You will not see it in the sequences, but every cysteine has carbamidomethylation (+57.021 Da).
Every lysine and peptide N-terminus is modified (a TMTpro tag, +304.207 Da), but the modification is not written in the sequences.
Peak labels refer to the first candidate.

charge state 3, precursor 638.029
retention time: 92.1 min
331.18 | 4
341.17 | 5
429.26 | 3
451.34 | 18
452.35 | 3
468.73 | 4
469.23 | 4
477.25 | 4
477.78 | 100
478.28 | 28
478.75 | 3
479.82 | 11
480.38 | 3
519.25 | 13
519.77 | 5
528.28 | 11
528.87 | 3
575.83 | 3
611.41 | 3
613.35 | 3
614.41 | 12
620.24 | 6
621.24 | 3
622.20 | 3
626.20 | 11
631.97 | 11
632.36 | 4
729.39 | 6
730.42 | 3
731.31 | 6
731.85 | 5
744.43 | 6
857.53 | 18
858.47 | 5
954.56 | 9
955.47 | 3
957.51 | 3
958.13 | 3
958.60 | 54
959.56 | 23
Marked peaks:
451.34: y1 +K
614.41: y2 +Y
729.39: y3 +D
954.56: y5 +PQ
477.78: y5^2
744.43: b3 +YLY
958.60: b5 +LT
479.82: b5^2
519.25: b6-H2O^2 or y6-H2O^2
528.28: y6^2 or b6^2
857.53: y4 or b4
631.97: precursor-H2O^3
452.35: y1 M+1
730.42: y3 M+1
955.47: y5 M+1
959.56: b5 M+1
Matches:
#1 YLYLTPQDYK, 99%
Matched intensity: 71%
Bond coverage: 5 of 9
Residues whose order the peaks leave open: Y1-Y3, L4-T5, P6-Q7

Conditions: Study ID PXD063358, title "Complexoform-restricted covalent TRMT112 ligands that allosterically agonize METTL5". Material from Homo sapiens was analysed. Conditions of this sample: strain: Ramos; material: cells; extract: streptavidin enrichment of probe-labelled proteins (protein-directed ABPP); method: TMT multiplex, MS3, Orbitrap; multiplexed conditions: DMSO or competitors FWG-1A, FWG-1B, FWG-2A, FWG-2B (50 µM, 3 h) followed by alkyne probes FWG-3A, FWG-3B, FWG-4A, FWG-4B (10 µM, 1 h); fraction: 01. The digesting enzyme was trypsin. Acquired with CID fragmentation. Expect fragment mass errors of up to 0.5 m/z.